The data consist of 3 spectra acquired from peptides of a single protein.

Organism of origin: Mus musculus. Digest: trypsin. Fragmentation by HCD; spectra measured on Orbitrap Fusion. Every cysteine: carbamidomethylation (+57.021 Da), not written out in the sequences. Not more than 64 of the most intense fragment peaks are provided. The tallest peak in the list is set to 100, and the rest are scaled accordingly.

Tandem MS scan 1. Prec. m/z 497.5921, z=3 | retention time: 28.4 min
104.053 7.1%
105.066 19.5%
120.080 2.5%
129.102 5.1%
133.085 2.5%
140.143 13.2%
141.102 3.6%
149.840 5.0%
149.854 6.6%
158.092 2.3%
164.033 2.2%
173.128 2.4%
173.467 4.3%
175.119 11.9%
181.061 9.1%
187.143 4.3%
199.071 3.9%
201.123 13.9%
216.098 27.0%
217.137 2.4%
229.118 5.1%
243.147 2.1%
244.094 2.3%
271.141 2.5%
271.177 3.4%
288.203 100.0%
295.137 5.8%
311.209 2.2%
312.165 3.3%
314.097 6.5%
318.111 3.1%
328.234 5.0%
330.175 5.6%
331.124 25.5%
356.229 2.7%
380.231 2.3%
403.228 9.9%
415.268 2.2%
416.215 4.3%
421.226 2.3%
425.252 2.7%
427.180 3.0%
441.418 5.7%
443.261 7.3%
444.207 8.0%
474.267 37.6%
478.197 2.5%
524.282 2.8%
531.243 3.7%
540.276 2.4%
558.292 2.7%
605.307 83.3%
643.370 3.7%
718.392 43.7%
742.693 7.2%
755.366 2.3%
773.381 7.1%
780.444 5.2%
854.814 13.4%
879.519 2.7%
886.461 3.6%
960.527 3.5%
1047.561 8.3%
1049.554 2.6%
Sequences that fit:
- SQDLSK(gg)IMADIR	near certain, 99%
Explained peaks:
ion	m/z
y1	175.119
y2	288.203
y3	403.228
y4	474.267
y5	605.307
y6	718.392
y7	960.527
y8	1047.561
y8²⁺	524.282
b2	216.098
b3	331.124
b4	444.207
b5	531.243
b6	773.381
b7	886.461
y1-NH3	158.092
y2-NH3	271.177
b2-NH3	199.071
b3-NH3	314.097
b4-NH3	427.180
b6-H2O	755.366
a4	416.215
internal LS-CO	173.128
internal LS	201.123
internal DL	229.118
internal QD	244.094
internal SK(gg)-H2O	312.165
internal MAD	318.111
internal K(gg)I-CO	328.234
internal SK(gg)	330.175
internal K(gg)I	356.229
internal LSK(gg)-H2O	425.252
internal LSK(gg)	443.261
Imm-M	104.053

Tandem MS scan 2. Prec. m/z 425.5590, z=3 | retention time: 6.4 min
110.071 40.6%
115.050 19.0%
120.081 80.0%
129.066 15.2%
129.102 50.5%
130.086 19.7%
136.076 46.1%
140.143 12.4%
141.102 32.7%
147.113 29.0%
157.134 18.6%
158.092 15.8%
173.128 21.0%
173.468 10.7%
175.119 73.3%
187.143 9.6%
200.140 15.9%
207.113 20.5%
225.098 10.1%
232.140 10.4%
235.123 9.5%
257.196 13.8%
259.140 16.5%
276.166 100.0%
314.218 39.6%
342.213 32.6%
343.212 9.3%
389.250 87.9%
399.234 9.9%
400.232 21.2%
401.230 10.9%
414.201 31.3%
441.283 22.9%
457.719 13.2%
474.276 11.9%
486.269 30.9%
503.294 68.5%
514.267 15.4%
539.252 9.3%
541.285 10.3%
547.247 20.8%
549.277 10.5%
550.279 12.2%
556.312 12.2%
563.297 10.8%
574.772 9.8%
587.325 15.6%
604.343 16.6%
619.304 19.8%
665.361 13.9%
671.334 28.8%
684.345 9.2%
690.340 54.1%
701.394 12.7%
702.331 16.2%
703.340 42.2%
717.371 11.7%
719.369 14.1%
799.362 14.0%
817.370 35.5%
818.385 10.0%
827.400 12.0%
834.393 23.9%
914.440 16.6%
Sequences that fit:
- K(gg)VVDDTNITR	very likely, 90%
Explained peaks:
ion	m/z
y1	175.119
y2	276.166
y3	389.250
y4	503.294
y5	604.343
y6	719.369
y7	834.393
b2	342.213
b3	441.283
b4	556.312
b5	671.334
y1-NH3	158.092
y2-NH3	259.140
y4-NH3	486.269
y7-NH3	817.370
a2	314.218

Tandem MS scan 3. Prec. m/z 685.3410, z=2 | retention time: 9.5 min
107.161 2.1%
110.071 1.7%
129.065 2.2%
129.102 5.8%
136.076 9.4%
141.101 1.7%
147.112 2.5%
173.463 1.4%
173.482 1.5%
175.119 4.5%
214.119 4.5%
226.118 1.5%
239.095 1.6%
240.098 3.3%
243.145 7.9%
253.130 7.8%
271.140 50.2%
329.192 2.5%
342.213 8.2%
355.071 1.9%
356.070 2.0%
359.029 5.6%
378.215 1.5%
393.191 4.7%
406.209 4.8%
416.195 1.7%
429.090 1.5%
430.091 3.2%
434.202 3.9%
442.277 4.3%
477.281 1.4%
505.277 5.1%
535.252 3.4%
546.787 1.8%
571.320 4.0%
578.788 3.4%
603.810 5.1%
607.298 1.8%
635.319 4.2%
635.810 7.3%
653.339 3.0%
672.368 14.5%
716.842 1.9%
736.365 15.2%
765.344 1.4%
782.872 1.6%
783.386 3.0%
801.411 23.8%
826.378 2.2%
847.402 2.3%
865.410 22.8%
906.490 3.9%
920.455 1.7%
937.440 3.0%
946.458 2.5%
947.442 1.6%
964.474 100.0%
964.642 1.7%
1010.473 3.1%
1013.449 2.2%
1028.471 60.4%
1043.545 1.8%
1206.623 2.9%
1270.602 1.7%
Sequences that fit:
- VK(gg)YETELAM(ox)R	near certain, 99%
Explained peaks:
ion	m/z
y1	175.119
y3	393.191
y5	635.319
y6	736.365
y7	865.410
y8	1028.471
y9	1270.602
y9²⁺	635.810
b2	342.213
b3	505.277
y3-CH4SO	329.192
y4-CH4SO	442.277
y5-CH4SO	571.320
y6-CH4SO	672.368
y7-CH4SO	801.411
y7-H2O	847.402
y8-CH4SO	964.474
y9-CH4SO²⁺	603.810
a3	477.281
prec-CH4SO²⁺	653.339
internal K(gg)YE	535.252
Imm-Y	136.076

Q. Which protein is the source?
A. Keratin, type I cytoskeletal 18 (Krt18, P05784).

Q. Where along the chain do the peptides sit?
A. VKYETELAMR (159-168), KVVDDTNITR (180-189), SQDLSKIMADIR (235-246).

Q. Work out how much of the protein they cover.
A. covered=32; length=423 residues; coverage=8%